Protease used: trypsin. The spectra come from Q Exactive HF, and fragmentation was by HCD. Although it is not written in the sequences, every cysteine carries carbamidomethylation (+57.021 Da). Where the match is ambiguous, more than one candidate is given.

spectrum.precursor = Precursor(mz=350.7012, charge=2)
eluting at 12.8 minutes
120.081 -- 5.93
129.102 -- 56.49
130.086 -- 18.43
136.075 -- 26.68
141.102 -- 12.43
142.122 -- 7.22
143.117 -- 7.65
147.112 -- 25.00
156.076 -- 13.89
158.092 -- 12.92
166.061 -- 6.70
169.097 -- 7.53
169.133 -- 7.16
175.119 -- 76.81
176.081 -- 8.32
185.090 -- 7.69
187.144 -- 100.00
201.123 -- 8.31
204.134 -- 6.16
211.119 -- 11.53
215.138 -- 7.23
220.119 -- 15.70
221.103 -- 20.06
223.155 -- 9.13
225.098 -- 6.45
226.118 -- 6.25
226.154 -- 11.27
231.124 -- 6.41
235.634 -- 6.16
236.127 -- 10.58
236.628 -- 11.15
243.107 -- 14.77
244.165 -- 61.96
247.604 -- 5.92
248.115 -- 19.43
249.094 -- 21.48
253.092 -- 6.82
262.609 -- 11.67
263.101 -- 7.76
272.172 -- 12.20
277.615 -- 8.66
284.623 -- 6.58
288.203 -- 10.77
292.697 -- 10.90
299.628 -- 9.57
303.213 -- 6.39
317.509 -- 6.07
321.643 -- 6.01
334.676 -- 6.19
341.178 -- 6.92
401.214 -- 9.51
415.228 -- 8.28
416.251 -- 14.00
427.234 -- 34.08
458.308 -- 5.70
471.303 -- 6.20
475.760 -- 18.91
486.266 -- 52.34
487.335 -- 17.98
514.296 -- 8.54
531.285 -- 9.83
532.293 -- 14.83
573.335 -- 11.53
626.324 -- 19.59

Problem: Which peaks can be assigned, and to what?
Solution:
147.112 → y1 +K
244.165 → y2 +P
415.228 → y4 +GN
486.266 → y5 +A
215.138 → b2 +TL
129.102 → y1-H2O
130.086 → y1-NH3
226.154 → y2-H2O
341.178 → y3-NH3
187.144 → a2
243.107 → internal-AGN

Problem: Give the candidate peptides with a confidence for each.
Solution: TLAGNPK
Est. probability: 0.95